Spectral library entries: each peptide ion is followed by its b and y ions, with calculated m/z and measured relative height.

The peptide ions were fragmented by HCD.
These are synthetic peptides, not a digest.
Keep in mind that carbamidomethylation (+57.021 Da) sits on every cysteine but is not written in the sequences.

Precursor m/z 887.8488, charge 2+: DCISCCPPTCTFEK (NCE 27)
147.113	20	y1
276.065	440	b2
276.155	20	y2
389.149	160	b3
423.224	30	y3
476.181	130	b4
490.231	20	y8^2+
524.271	40	y4
570.247	20	y9^2+
636.212	30	b5
650.262	30	y10^2+
684.302	50	y5
693.778	20	y11^2+
750.320	40	y12^2+
785.350	20	y6
796.242	70	b6
882.403	110	y7
979.455	999	y8
1139.486	270	y9
1299.517	180	y10
1386.549	470	y11
1499.633	60	y12

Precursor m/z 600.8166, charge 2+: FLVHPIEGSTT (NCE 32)
120.066	939	y1
221.113	549	y2
261.160	470	b2
360.228	50	b3
418.737	70	b7^2+
447.248	90	b8^2+
497.287	999	b4
594.340	110	b5
704.346	170	y7
707.424	360	b6
836.466	370	b7
893.488	509	b8
940.473	90	y9
980.520	599	b9
1053.557	80	y10
1081.568	140	b10

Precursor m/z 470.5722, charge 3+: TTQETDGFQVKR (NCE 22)
203.103	290	b2
303.214	20	y2
331.161	10	b3
367.719	100	y6^2+
402.282	20	y3
425.233	60	y7^2+
460.204	30	b4
475.756	170	y8^2+
530.341	30	y4
540.278	400	y9^2+
604.307	999	y10^2+
654.831	130	y11^2+
734.431	30	y6
849.458	20	y7
950.505	40	y8

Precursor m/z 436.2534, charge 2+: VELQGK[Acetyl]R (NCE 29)
175.119	80	y1
229.118	539	b2
265.656	30	y4^2+
322.198	100	y5^2+
342.202	30	b3
345.224	20	y2
402.246	440	y3
530.305	470	y4
643.389	999	y5
772.431	320	y6

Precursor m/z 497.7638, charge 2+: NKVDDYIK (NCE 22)
147.113	430	y1
243.145	609	b2
260.197	80	y2
342.214	320	b3
423.260	360	y3
440.742	490	y7^2+
457.241	110	b4
538.287	130	y4
572.267	210	b5
653.314	360	y5
735.331	80	b6
752.383	999	y6
848.415	170	b7
880.477	20	y7

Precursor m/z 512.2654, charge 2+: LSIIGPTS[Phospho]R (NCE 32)
175.119	110	y1
201.123	639	b2
270.613	50	y4^2+
299.123	20	y5^2+
314.207	230	b3
355.665	50	y6^2+
427.292	30	b4
540.218	190	y4
597.239	999	y5
682.413	40	b7
710.323	509	y6
823.407	100	y7
910.439	160	y8